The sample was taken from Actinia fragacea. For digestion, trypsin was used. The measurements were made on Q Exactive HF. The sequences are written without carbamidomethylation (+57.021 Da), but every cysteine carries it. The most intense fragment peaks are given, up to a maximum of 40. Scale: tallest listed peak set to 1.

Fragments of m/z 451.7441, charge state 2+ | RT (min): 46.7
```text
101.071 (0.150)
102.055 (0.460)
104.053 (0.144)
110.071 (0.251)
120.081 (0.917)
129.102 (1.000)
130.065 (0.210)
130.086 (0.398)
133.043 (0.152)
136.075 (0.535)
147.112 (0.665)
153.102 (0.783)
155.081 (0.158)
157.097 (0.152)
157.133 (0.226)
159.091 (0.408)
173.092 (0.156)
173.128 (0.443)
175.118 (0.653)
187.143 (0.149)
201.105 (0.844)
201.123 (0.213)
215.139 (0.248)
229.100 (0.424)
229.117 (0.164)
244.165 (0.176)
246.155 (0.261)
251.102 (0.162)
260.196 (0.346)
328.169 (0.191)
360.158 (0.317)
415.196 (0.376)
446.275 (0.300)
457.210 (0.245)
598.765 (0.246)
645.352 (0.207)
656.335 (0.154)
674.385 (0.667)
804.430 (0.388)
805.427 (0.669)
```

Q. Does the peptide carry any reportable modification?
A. No reportable modification.

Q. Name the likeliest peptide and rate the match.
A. PMVEWLK [99%]

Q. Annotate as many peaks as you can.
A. imm E = 102.055; imm M = 104.053; y(1)-H2O = 129.102; y(1)-NH3 = 130.086; y(1) = 147.112; imm W = 159.091; a(2) = 201.105; b(2) = 229.100; y(2) = 260.196; b(3) = 328.169; int MVE = 360.158; int VEW = 415.196; y(3) = 446.275; b(4) = 457.210; y(5) = 674.385; y(6) = 805.427

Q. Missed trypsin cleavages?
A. No missed sites.

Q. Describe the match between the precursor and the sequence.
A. By calculation the m/z is 451.7439, which means an error of +0.5 ppm.

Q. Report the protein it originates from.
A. Titin-like isoform X3 (LOC116288075, A0A6P8HDK5, Actinia tenebrosa), residues 11244 to 11250.